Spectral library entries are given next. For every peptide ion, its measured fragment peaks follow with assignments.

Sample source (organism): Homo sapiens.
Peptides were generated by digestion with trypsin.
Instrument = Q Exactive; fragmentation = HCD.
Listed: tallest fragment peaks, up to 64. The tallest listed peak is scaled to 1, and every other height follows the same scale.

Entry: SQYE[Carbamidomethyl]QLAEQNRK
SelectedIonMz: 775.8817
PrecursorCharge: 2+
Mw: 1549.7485
{110.0720, 0.05}
{129.0661, 0.03}
{129.1026, 0.13} <y1-H2O+>
{130.0865, 0.03} <y1-NH3+>
{136.0757, 0.28} <Imm-Y>
{147.1127, 0.08} <y1+>
{159.0764, 0.22}
{175.1185, 0.09}
{181.0607, 0.16}
{188.1039, 0.04} <a2+>
{198.0882, 0.03} <b2-H2O+>
{199.0715, 0.12} <b2-NH3+>
{216.0979, 1.00} <b2+>
{240.0981, 0.04}
{297.1209, 0.03} <int. E[Carbamidomethyl]Q-H2O>
{303.2132, 0.08} <y2+>
{315.1299, 0.06} <int. E[Carbamidomethyl]Q>
{322.1400, 0.13} <int. YE[Carbamidomethyl]-CO>
{334.1413, 0.05}
{350.1341, 0.25} <int. YE[Carbamidomethyl]>
{362.1371, 0.05} <b3-NH3+>
{379.1611, 0.32} <b3+>
{390.2341, 0.03}
{400.2312, 0.03} <y3-NH3+>
{417.2642, 0.06}
{461.1632, 0.05}
{478.1924, 0.13} <int. QYE[Carbamidomethyl]>
{479.2017, 0.03}
{491.2835, 0.07}
{506.1919, 0.03}
{513.2324, 0.03}
{531.2443, 0.04}
{537.2340, 0.03} <a4+>
{545.3156, 0.21} <y4+>
{548.2067, 0.03}
{549.2919, 0.04}
{565.2253, 0.11} <b4+>
{586.8067, 0.03} <y9++>
{599.2936, 0.04}
{617.3012, 0.09}
{653.8511, 0.04}
{657.3326, 0.05} <y5-NH3+>
{668.3359, 0.10} <y10++>
{674.3582, 0.24} <y5+>
{728.3713, 0.06} <y6-NH3+>
{730.3838, 0.12}
{732.4042, 0.03}
{745.3952, 0.59} <y6+>
{806.3799, 0.03}
{840.4543, 0.03}
{841.4491, 0.07} <y7-NH3+>
{846.4450, 0.04}
{858.4762, 0.44} <y7+>
{968.5303, 0.06} <y8-H2O+>
{969.5150, 0.17} <y8-NH3+>
{986.5375, 0.46} <y8+>
{1044.5057, 0.05}
{1097.5653, 0.08}
{1155.5857, 0.04} <y9-NH3+>
{1172.6017, 0.27} <y9+>
{1207.5669, 0.05}
{1208.5924, 0.03}
{1318.6483, 0.04} <y10-NH3+>
{1335.6671, 0.28} <y10+>
$$$$
Chance of being right: 90%